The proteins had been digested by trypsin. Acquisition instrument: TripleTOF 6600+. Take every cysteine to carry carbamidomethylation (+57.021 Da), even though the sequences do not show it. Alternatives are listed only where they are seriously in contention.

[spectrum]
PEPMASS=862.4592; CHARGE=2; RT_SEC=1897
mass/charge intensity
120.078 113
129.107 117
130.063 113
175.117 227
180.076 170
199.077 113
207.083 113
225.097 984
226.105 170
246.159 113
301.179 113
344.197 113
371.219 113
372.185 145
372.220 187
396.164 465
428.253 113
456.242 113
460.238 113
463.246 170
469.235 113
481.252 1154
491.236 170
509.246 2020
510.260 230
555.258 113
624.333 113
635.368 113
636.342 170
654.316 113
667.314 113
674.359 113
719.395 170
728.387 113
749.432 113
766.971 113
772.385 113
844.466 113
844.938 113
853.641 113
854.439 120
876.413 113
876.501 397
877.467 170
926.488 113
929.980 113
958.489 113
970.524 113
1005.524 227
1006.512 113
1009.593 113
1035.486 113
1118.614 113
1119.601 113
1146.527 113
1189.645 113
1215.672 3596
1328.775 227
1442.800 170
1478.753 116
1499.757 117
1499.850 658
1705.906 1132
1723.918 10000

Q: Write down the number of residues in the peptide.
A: The peptide is 15 residues long.

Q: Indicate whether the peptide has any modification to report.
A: None.

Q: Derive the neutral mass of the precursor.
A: The value is 1722.904 Da, the product of (m/z − 1.00728) and 2.

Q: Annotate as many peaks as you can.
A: y1 +R = 175.117; y2 +A = 246.159; y7 = 876.501; y8 +E = 1005.524; y9 +L = 1118.614; y10 +P = 1215.672; y11 +I = 1328.775; y12 +N = 1442.800; y13 +G = 1499.850; b2 +HS = 225.097; b4 +GN = 396.164; b5 +I = 509.246; b7 +PL = 719.395; b13 = 1478.753; b5-H2O = 491.236; b9-H2O = 958.489; a5 = 481.252; prec = 1723.918; internal SGNI = 372.185; imm. F = 120.078

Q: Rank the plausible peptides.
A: HSGNIPLEQIFEIAR
Certainty: very strong

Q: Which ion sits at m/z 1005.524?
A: m/z 1005.524: y8, the last 8 residues (EQIFEIAR), charge 1+.